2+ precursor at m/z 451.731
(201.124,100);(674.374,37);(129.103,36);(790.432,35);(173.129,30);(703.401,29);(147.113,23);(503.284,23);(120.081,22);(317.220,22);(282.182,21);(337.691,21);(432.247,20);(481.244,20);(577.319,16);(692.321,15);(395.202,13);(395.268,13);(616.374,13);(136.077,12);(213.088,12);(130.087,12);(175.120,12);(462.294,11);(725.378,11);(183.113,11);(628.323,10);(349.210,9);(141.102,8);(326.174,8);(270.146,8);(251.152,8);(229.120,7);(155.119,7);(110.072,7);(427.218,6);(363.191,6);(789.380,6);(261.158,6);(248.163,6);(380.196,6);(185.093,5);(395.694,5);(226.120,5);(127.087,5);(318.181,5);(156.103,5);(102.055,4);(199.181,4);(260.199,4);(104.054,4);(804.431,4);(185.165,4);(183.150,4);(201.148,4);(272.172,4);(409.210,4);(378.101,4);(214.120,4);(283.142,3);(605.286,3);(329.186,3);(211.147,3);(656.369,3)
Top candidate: LPSM(+15.99)WPR
Reliability: high, 90%
Molecular formula: C41H63N11O10S
Backbone bonds with an ion: 5 of 6
Protein match: Maintenance of mitochondrial morphology protein 1 (MMM1, P41800)
Location: 408-414
Neutral mass: 901.447 Da
Marked peaks: imm. M 104.054; y1 175.120; a2 183.150; b2 211.147; y2 272.172; y4 605.286; y5-CH4SO 628.323; y5 692.321; y6-CH4SO 725.378; y6 789.380
Likely interfering peptide: DIPDLTTK [z=2] - y1 147.113; b2 229.120; y2 248.163; b3 326.174; y3 349.210; y4 462.294; y5 577.319; y6 674.374

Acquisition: Taxon: Saccharomyces cerevisiae. Conditions of this sample: material: mitochondria; genotype: fmp40 deletion; method: Orbitrap Exploris 480, DDA positive mode. Digestion protease: trypsin. Fragmentation type: HCD.